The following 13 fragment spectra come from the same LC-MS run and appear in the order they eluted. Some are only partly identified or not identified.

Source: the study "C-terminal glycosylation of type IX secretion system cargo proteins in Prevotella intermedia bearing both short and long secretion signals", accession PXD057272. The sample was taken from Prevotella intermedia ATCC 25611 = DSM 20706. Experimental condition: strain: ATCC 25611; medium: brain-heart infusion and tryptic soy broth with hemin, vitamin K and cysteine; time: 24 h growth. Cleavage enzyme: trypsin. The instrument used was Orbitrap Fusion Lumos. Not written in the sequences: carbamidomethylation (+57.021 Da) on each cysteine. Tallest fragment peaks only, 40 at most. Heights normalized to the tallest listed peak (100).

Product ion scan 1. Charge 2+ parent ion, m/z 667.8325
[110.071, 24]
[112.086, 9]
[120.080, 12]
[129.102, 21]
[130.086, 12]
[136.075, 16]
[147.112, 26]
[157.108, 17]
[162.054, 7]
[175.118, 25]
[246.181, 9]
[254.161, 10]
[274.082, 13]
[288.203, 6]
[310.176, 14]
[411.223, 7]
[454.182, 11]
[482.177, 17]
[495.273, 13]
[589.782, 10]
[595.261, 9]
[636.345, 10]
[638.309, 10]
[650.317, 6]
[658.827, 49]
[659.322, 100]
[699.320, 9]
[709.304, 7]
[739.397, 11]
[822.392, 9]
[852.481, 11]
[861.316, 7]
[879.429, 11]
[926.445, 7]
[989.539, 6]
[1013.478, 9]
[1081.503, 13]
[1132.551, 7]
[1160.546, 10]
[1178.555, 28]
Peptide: no confident match

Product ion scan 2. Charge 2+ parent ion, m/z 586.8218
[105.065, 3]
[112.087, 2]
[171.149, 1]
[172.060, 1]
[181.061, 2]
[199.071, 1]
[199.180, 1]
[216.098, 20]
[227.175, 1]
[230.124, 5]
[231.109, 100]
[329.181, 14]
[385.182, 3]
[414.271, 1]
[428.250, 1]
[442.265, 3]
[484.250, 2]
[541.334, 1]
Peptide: no confident match

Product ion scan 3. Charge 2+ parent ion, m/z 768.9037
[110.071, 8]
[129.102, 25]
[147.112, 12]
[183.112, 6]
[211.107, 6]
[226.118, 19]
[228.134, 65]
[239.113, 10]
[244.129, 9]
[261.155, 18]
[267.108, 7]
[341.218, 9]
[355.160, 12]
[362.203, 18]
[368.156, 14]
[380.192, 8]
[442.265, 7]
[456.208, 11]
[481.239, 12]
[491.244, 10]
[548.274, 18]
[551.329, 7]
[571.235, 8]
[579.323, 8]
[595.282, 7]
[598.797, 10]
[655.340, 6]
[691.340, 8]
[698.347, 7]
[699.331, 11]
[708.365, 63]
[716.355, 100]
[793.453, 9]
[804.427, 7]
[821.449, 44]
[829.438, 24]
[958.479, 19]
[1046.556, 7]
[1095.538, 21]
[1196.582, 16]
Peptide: QVITSTNFNGNTLK
Estimated confidence: 0.80
Labelled peaks:
  147.112 y1
  1095.538 y10
  548.274 y10^2+
  1196.582 y11
  598.797 y11^2+
  655.340 y12^2+
  228.134 b2
  341.218 b3
  442.265 b4
  129.102 y1-H2O
  211.107 b2-NH3

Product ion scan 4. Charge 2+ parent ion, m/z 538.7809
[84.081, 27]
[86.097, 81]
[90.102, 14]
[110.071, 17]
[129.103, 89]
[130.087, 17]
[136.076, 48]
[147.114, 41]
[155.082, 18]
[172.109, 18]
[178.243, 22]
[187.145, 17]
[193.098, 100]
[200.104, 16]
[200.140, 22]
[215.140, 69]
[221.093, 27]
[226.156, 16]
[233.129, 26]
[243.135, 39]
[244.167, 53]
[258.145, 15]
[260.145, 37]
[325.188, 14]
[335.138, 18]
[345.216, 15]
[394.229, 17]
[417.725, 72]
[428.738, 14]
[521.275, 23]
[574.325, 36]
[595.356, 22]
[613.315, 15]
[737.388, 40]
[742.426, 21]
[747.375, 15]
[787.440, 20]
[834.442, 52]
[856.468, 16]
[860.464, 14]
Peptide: GYNFHLTPK
Estimated confidence: 0.90
Labelled peaks:
  147.114 y1
  244.167 y2
  345.216 y3
  595.356 y5
  742.426 y6
  856.468 y7
  428.738 y7^2+
  221.093 b2
  335.138 b3
  129.103 y1-H2O
  130.087 y1-NH3
  226.156 y2-H2O
  193.098 a2
  84.081 K-NH3 immonium
  86.097 L/I immonium
  110.071 H immonium
  136.076 Y immonium

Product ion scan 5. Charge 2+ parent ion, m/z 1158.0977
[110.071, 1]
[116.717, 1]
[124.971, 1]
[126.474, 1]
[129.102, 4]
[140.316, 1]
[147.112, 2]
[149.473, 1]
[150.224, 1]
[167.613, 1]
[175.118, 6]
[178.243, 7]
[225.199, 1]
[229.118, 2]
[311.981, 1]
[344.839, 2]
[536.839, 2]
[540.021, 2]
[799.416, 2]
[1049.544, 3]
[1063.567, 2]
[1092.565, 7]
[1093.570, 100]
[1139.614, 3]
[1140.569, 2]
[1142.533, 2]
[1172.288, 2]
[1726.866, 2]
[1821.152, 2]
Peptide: no confident match

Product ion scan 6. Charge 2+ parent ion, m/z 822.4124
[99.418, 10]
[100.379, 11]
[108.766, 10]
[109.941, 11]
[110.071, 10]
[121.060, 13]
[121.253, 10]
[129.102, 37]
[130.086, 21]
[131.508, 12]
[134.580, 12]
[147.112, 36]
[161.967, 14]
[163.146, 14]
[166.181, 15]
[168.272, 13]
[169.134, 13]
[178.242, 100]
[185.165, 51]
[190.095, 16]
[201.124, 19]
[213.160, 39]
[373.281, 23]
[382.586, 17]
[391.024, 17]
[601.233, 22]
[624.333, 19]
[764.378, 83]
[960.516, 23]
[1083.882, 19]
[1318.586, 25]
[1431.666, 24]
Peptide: VLLSDTEDFGKYEK
Estimated confidence: 0.80
Labelled peaks:
  147.112 y1
  624.333 y5
  1318.586 y11
  1431.666 y12
  213.160 b2
  129.102 y1-H2O
  130.086 y1-NH3
  185.165 a2

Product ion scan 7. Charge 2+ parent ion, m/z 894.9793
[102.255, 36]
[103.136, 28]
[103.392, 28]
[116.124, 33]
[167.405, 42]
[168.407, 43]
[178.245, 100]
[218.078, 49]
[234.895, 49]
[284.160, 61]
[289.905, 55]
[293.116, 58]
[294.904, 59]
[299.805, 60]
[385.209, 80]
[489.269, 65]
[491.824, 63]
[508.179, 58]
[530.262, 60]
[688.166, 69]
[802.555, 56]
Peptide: no confident match

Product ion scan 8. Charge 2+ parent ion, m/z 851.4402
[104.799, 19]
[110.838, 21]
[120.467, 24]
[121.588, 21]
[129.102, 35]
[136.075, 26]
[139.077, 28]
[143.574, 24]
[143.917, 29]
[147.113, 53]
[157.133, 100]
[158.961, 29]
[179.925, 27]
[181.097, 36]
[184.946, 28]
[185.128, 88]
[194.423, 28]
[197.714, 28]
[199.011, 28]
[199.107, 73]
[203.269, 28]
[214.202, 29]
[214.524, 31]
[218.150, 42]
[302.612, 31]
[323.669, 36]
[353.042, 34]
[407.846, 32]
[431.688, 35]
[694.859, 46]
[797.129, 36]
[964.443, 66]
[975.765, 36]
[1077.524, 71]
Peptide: AIEPTILEQM[Oxidation]NLDAK
Estimated confidence: 0.90
Labelled peaks:
  147.113 y1
  218.150 y2
  964.443 y8
  1077.524 y9
  694.859 y12^2+
  185.128 b2
  129.102 y1-H2O
  157.133 a2

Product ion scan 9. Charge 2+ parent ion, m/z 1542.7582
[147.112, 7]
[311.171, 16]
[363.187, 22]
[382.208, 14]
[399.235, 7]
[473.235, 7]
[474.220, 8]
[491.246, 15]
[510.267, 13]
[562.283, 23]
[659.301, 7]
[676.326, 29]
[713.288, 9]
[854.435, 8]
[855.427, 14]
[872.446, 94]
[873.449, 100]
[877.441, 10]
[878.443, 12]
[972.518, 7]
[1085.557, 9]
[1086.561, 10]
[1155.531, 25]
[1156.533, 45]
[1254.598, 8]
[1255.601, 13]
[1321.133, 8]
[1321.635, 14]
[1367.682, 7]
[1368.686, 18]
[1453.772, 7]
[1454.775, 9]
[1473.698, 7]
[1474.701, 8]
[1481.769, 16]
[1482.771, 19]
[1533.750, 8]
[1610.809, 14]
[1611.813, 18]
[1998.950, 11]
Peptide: YVEVNSSFTTKLLEERIM[Oxidation]EQYPTYK
Estimated confidence: 0.60
Labelled peaks:
  147.112 y1
  1473.698 y11
  491.246 b4
  1482.771 b13
  1611.813 b14
  473.235 b4-H2O
  1454.775 a13
  1533.750 p-H2O^2+
  1474.701 y11 M+1

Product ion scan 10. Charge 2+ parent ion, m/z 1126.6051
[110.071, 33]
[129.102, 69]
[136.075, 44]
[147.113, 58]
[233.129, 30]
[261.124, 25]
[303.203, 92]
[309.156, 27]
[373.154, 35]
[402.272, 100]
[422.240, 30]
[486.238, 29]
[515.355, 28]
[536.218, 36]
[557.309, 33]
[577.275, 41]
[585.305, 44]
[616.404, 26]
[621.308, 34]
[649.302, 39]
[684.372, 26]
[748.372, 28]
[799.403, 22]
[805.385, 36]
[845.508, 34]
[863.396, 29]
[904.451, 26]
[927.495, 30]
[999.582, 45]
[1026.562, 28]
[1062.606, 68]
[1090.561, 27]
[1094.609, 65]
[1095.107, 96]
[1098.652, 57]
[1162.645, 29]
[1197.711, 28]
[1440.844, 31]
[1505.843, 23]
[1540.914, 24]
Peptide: YPM[Oxidation]QLVDKVVSMGATTIVGVK
Estimated confidence: 0.50
Other contenders: YPM[Oxidation]QLVDKVVAM[Oxidation]GATTIVGVK, 0.35
More than one peptide fits the precursor and some of the fragments.
Labelled peaks (first sequence):
  147.113 y1
  303.203 y3
  402.272 y4
  515.355 y5
  616.404 y6
  845.508 y9
  1162.645 y12
  261.124 b2
  536.218 b4
  649.302 b5
  748.372 b6
  863.396 b7
  1090.561 b9
  129.102 y1-H2O
  585.305 b5-CH4SO
  684.372 b6-CH4SO
  799.403 b7-CH4SO
  927.495 b8-CH4SO
  1026.562 b9-CH4SO
  233.129 a2
  621.308 a5
  1094.609 p-CH4SO^2+
  373.154 internal PM[Oxidation]Q
  486.238 internal PM[Oxidation]QL
  136.075 Y immonium
  1095.107 p-CH4SO^2+ M+1

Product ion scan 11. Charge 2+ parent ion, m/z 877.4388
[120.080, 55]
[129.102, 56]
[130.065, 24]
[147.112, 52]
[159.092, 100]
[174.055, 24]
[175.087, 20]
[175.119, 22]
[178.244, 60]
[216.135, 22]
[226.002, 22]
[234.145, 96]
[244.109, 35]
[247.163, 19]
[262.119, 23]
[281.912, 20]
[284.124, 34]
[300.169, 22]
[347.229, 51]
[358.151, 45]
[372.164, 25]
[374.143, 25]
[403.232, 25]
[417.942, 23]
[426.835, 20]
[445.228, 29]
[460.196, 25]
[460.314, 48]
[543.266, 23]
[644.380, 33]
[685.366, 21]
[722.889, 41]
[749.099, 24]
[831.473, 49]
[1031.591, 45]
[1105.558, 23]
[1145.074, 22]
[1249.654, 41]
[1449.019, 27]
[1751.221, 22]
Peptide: not identified

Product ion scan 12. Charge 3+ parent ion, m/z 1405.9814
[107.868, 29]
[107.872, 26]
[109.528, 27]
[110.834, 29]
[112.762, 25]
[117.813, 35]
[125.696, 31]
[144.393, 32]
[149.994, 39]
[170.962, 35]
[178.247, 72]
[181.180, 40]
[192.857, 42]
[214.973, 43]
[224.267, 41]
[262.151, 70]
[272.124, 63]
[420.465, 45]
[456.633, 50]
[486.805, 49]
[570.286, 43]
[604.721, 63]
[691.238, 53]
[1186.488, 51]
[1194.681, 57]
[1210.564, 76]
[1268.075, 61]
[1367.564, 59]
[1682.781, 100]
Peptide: no confident match

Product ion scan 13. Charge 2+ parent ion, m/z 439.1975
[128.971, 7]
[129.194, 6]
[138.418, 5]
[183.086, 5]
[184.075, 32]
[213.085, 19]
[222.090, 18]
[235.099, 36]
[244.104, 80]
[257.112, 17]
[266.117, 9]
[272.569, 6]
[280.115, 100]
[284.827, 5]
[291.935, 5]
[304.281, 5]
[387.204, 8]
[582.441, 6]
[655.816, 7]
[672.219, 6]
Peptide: no confident match